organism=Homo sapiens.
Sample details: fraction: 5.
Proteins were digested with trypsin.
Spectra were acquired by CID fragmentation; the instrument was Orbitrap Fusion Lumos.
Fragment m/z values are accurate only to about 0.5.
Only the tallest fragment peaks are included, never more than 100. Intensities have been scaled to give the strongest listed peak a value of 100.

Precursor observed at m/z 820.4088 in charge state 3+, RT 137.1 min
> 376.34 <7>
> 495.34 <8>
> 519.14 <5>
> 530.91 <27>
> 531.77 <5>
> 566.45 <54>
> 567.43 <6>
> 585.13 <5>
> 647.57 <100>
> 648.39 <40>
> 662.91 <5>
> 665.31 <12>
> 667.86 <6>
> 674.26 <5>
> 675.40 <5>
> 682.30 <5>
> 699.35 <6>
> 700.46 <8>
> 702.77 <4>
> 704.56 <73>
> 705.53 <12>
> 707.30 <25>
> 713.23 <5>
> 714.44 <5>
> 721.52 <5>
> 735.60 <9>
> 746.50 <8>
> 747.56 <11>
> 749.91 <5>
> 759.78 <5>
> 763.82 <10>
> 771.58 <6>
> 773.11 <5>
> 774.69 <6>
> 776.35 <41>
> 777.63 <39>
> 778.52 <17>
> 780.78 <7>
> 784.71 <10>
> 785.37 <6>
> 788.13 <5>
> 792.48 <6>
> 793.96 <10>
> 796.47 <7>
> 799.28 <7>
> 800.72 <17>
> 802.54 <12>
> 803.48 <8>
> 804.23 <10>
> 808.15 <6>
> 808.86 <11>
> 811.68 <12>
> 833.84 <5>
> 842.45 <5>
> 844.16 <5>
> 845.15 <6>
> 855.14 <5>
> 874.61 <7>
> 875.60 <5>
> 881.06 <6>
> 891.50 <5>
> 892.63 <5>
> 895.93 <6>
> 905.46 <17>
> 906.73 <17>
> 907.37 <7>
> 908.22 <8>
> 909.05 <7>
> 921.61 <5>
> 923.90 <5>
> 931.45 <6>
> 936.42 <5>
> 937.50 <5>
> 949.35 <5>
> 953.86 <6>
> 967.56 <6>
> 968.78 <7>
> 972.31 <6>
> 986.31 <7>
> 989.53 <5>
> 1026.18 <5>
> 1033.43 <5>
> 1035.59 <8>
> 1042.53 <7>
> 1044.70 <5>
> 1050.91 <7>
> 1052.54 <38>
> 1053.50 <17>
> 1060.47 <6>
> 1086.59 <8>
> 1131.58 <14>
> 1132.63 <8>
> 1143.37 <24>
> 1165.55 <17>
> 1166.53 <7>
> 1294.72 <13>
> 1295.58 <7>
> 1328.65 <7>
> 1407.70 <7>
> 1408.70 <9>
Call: [TMT6plex]-M[Oxidation]GGLAAGADAAYIFEEPFDIR (prob. 99%)
Modifications: a TMT 6/10/11-plex tag on the N-terminus and oxidation on M1
Chemical formula: C108[13C]4H168N25[15N]O34S
Intensity explained: 52%
Organism: Homo sapiens
Neutral mass: 2458.205 Da
Specificity: one end was not made by the enzyme
Stretches of unproven order: M1-A6, G7-A8, E16-D19
Interpreted peaks: {"495.34": "b9²⁺", "530.91": "b10²⁺", "566.45": "b11²⁺", "647.57": "y5 or b12²⁺", "665.31": "y10²⁺", "700.46": "y11²⁺", "704.56": "b13²⁺", "746.50": "b6", "776.35": "y6", "777.63": "b14²⁺", "874.61": "b8", "875.60": "b8 isotope", "905.46": "y7", "989.53": "b9", "1035.59": "y8-NH3", "1052.54": "y8", "1053.50": "y8 isotope", "1060.47": "b10", "1086.59": "b19²⁺", "1131.58": "b11", "1132.63": "b11 isotope", "1143.37": "b20²⁺", "1165.55": "y9", "1166.53": "y9 isotope", "1294.72": "b12", "1295.58": "b12 isotope", "1328.65": "y10", "1407.70": "b13"}